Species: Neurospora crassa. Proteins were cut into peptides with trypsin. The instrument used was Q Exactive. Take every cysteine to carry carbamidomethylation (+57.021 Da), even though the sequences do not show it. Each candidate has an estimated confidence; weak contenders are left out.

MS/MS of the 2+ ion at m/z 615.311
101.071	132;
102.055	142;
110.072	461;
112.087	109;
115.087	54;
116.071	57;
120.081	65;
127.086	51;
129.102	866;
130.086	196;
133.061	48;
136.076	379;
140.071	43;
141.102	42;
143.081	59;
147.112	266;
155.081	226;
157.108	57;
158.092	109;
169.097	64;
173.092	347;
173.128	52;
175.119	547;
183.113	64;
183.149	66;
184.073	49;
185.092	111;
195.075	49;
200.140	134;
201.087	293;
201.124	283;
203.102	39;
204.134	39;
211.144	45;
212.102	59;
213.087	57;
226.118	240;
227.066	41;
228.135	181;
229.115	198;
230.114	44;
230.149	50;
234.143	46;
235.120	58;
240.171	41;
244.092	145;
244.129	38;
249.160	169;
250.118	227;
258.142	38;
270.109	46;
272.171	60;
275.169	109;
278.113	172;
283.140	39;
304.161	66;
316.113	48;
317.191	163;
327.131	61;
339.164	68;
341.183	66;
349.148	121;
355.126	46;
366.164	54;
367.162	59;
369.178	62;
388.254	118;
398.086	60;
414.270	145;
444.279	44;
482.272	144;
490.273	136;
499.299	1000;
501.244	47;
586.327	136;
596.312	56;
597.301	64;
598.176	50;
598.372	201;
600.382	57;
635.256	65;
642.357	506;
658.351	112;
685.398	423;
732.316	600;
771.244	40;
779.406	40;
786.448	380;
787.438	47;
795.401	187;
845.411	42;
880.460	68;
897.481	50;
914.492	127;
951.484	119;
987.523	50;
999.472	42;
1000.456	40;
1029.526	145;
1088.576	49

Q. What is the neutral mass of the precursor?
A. Neutral mass = 2 × (m/z − 1.00728) = 1228.607 Da.

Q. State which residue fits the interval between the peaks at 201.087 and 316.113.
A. The gap equals 115.026 and corresponds to aspartate (D), which has a residue mass of 115.027.

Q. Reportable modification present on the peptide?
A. No, nothing to report.

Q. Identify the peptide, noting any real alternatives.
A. AEDQTSVPQVR
Confidence in the match: 0.99

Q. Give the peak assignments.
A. y4 (499.299), y1 (175.119), y6 (685.398), y7 (786.448), a2 (173.092), b2 (201.087), y5 (598.372), y9 (1029.526), y4-NH3 (482.272), immonium E (102.055), immonium Q (101.071), y1-NH3 (158.092), immonium R-NH3 (112.087), y1-H2O (157.108), y8-NH3 (897.481), b3 (316.113)

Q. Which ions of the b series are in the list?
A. b2 and b3.

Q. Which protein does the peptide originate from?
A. Replication protein A subunit (rpa-1, Q1K7R9), residues 280 to 290.

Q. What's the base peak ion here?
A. Peak at m/z 499.299, assigned y4: the last 4 residues (PQVR), charge 1+.

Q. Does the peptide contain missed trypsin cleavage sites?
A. None.